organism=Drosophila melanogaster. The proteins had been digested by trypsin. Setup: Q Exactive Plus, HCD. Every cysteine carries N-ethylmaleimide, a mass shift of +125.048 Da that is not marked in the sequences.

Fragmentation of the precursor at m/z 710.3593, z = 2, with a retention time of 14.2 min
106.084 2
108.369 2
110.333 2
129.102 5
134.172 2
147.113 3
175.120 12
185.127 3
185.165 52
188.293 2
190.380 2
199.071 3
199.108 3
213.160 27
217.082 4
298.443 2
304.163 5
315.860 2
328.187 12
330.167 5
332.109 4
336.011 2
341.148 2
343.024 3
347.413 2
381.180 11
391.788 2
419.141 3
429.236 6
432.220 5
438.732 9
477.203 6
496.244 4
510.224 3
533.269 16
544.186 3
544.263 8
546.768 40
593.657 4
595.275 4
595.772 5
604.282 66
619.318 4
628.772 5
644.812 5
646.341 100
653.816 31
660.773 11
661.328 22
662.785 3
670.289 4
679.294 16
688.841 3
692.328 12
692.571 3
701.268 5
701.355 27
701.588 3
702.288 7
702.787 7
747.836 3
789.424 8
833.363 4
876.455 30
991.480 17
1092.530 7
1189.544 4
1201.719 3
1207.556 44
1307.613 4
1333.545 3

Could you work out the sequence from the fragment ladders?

Precursor (2+) at m/z 710.3593: neutral mass 1418.704 Da.

y ladder as read from the C-terminus, with water plus a proton (19.018) as the base:
y1 175.120: +156.102 = R
y2 304.163: +129.043 = E
y3 432.220: +128.057 = Q
y4 533.269: +101.049 = T
y5 661.328: +128.059 = Q
y6 789.424: +128.096 = K
y7 876.455: +87.031 = S
y8 991.480: +115.025 = D
y9 1092.530: +101.050 = T
y10 1207.556: +115.026 = D
How far from the last y ion to MH+? 212.16 = maybe L/I + V; order not shown

Starting from a proton (1.007), the b series reads from the N-terminus:
b2 213.160: +212.153 = maybe L/I + V; order not shown
b3 328.187: +115.027 = D
b4 429.236: +101.049 = T
b5 544.263: +115.027 = D

That gives [212.153 Da]DTDSKQTQER; these steps do not settle the rest.

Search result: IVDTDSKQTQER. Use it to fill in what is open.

- IV: calculated 212.152, observed 212.153
The peptide's calculated mass is 1418.700 Da.

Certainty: secure, 99%
Peaks accounted for: y(1) at 175.120; y(2) at 304.163; y(3) at 432.220; y(4) at 533.269; y(5) at 661.328; y(6) at 789.424; y(7) at 876.455; y(7)^2 at 438.732; y(8) at 991.480; y(8)^2 at 496.244; y(9) at 1092.530; y(9)^2 at 546.768; y(10) at 1207.556; y(10)^2 at 604.282; y(11)^2 at 653.816; b(2) at 213.160; b(3) at 328.187; b(4) at 429.236; b(5) at 544.263; y(10)-H2O at 1189.544; y(10)-H2O^2 at 595.275; y(10)-NH3^2 at 595.772; y(11)-H2O^2 at 644.812; a(2) at 185.165; parent-H2O^2 at 701.355; DT-H2O internal at 199.071; DT internal at 217.082; DTD internal at 332.109; DTDS internal at 419.141